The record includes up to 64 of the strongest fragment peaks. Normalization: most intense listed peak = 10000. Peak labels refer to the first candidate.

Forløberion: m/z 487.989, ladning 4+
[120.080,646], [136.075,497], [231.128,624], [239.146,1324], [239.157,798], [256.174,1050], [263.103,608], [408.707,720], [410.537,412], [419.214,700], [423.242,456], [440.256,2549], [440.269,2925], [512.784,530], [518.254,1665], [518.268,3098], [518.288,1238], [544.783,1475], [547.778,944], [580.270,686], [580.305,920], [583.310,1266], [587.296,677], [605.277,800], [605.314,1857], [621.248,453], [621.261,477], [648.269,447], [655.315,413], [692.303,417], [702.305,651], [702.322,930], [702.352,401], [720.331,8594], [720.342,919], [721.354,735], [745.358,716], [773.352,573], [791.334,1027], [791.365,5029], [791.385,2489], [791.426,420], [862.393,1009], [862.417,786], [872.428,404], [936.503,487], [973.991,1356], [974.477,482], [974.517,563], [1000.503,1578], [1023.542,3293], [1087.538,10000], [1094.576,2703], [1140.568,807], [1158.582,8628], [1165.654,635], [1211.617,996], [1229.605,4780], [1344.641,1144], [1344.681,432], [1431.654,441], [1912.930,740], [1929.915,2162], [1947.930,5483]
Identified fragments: y4 = 440.256; y7 +RM(ox)E = 872.428; y8 +Q = 1000.503; y9 +S = 1087.538; y10 +A = 1158.582; y11 +A = 1229.605; y11^3 = 410.537; y12 +D = 1344.641; y13 +S = 1431.654; b2 +VR = 256.174; b4 +FD = 518.268; b5 +S = 605.314; b6 +D = 720.331; b7 +A = 791.365; b8 +A = 862.417; y4-17 = 423.242; y8-64 = 936.503; y9-64 = 1023.542; y10-64 = 1094.576; y10-18 = 1140.568; y11-18 = 1211.617; b2-17 = 239.146; b2-17^2 = 120.080; b5-18 = 587.296; b6-18 = 702.322; b7-18 = 773.352; int(FD) = 263.103
Proposed sequence: VRFDSDAASQRM(ox)EPRAP
Confidence: very high, 99%
Monoisotopic mass: 1947.9221 Da; Share of listed intensity explained: 63%; From protein: HLA class I histocompatibility antigen, A alpha chain (HLA-A, P04439); Location: 58-74; Organism: Homo sapiens; Neutral mass: 1947.927 Da; Order taken from the database: V1-R2, F3-D4, R11-E13, P14-P17

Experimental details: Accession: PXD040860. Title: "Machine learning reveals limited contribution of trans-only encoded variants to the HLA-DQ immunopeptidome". Sample from Homo sapiens. A protease was not used on the sample before the peptides were measured. Note that the instrument was TripleTOF 5600.